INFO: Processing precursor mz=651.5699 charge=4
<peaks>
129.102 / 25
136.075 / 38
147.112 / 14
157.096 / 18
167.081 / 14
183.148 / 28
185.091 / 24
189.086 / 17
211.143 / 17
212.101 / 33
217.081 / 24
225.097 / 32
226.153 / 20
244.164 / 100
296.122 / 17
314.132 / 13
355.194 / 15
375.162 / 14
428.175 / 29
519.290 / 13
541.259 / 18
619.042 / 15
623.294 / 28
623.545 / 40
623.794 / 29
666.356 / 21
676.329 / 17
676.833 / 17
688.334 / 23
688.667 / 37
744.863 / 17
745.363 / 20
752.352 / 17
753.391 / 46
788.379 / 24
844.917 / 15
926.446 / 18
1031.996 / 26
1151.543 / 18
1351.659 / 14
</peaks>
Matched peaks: 147.112 y1 | 244.164 y2 | 519.290 y4 | 666.356 y5 | 753.391 y6 | 1151.543 y10 | 1351.659 y12 | 676.329 y12 2+ | 744.863 y13 2+ | 788.379 y14 2+ | 844.917 y15 2+ | 926.446 y16 2+ | 1031.996 y18 2+ | 688.334 y18 3+ | 623.294 y22 4+ | 211.143 b2 | 541.259 b5 | 752.352 b7 | 129.102 y1-H2O | 226.153 y2-H2O | 355.194 y3-NH3 | 183.148 a2 | 157.096 internal PS-CO | 167.081 internal PS-H2O | 185.091 internal PS | 189.086 internal SE-CO | 212.101 internal NP | 217.081 internal SE | 225.097 internal SH | 296.122 internal PSE-H2O | 314.132 internal PSE | 375.162 internal PNY | 428.175 internal PSEN | 136.075 imm Y | 623.545 y22 4+ isotope | 623.794 y22 4+ 2nd isotope | 676.833 y12 2+ isotope | 688.667 y18 3+ isotope | 745.363 y13 2+ isotope
Top candidate: LPSENPNYLSHSLSSSHSFFQPK - 99%
Elemental formula: C117H171N31O37
Error: +2.0 ppm
Explained intensity: 98%
Bonds covered: 14 of 22
Observed mass: 2602.250 Da

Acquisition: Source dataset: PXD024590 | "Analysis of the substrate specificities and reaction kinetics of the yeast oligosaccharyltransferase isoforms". The sample was sourced from Saccharomyces cerevisiae. Immunopurified OST complexes (Ost4-1D4 tag) digested by FASP with trypsin; for site occupancy, peptides deglycosylated with EndoH; C18 ZipTip desalting; nanoLC C18 on Q Exactive, HCD data-dependent MS/MS (400–2000 m/z for occupancy, 800–2000 m/z for glycoprofiling). The sample: strain: BY4742 derivative; material: purified oligosaccharyltransferase complex; genotype: OST3 complex only (ost6 deletion, OST3 overexpression, OST4-1D4 tag); extract: tryptic peptides, EndoH deglycosylated. Proteins were digested with trypsin. These are HCD spectra acquired on Q Exactive.